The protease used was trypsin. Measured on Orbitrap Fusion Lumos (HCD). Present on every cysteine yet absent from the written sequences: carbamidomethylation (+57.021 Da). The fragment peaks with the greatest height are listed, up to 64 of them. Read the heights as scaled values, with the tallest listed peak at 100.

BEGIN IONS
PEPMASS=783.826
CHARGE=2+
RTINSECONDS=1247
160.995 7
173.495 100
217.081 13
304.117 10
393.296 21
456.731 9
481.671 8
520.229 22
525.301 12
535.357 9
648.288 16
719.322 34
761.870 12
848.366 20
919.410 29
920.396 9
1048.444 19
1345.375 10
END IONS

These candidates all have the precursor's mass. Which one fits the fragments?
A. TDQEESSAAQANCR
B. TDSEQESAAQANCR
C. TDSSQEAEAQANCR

TDSSQEAEAQANCR, candidate C. Matches (b and y ions) = 4 for A, 5 for B and 8 for C.

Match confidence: high
Assignments:
520.229 → y4
648.288 → y5
719.322 → y6
848.366 → y7
919.410 → y8
1048.444 → y9
217.081 → b2
304.117 → b3